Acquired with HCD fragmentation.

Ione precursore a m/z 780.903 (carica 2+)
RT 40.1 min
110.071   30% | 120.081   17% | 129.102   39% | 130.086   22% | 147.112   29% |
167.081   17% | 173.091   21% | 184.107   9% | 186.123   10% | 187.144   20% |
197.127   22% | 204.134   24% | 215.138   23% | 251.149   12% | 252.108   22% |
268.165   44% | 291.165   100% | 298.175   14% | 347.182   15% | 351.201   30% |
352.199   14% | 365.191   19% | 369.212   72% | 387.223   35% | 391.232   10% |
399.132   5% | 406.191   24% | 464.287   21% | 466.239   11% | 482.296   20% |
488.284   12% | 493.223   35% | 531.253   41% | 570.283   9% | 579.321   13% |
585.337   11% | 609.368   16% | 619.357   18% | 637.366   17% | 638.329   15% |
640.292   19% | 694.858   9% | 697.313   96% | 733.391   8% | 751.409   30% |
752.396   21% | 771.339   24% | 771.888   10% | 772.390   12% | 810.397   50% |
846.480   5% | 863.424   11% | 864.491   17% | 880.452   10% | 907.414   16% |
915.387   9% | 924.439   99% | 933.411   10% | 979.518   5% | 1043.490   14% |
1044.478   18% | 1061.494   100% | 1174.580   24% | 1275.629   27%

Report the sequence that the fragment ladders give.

The precursor is at m/z 780.903, its charge is 2+, and its neutral mass is 1559.791 Da.

y fragments, read from the C-terminus, starting with one water and one proton (19.018):
y1 147.112: +128.094 = K
y2 204.134: +57.022 = G
y3 291.165: +87.031 = S
y4 406.191: +115.026 = D
y5 493.223: +87.032 = S
y6 640.292: +147.069 = F
y7 697.313: +57.021 = G
y8 810.397: +113.084 = L/I
y9 924.439: +114.042 = N
y10 1061.494: +137.055 = H
y11 1174.580: +113.086 = L/I
y12 1275.629: +101.049 = T
Delta (MH+ - last y): 285.17 = a gap, left open

b series read N-terminus first; origin at a proton (1.007):
b2 173.091: +172.084 = maybe A + T; order not shown
b4 387.223: +214.132 = maybe L/I + T; order not shown
b6 637.366: +250.143 = maybe H + L/I; order not shown
b7 751.409: +114.043 = N
b8 864.491: +113.082 = L/I

Given the precursor mass, the b ion at 173.091 and the y ion at 1275.629 break bonds that are 113.09 apart: L/I

The steps fix [172.084 Da]LTLHNLGFSDSGK, where a mass stands for residues that they leave open. Read L as L or I.

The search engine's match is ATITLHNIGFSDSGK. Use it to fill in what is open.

- AT: calculated 172.085, observed 172.084
The peptide's calculated mass is 1559.794 Da.

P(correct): 99%
Assignments: y_1 at 147.11 | y_2 at 204.13 | y_3 at 291.17 | y_4 at 406.19 | y_5 at 493.22 | y_6 at 640.29 | y_7 at 697.31 | y_8 at 810.40 | y_9 at 924.44 | y_10 at 1061.49 | y_10++ at 531.25 | y_11 at 1174.58 | y_12 at 1275.63 | y_13++ at 694.86 | b_2 at 173.09 | b_4 at 387.22 | b_6 at 637.37 | b_7 at 751.41 | b_8 at 864.49 | y_1-H2O at 129.10 | y_1-NH3 at 130.09 | y_2-H2O at 186.12 | y_9-NH3 at 907.41 | y_10-H2O at 1043.49 | y_10-NH3 at 1044.48 | b_3-H2O at 268.17 | b_4-H2O at 369.21 | b_5-H2O at 482.30 | b_6-H2O at 619.36 | b_7-H2O at 733.39 | b_8-H2O at 846.48 | a_6 at 609.37 | parent-NH3++ at 772.39 | int(TI-CO) at 187.14 | int(TI-H2O) at 197.13 | int(TI) at 215.14 | int(LH) at 251.15 | int(HN) at 252.11 | int(TLH) at 352.20 | int(LHN) at 365.19 | int(TLHN) at 466.24 | imm. H at 110.07 | imm. F at 120.08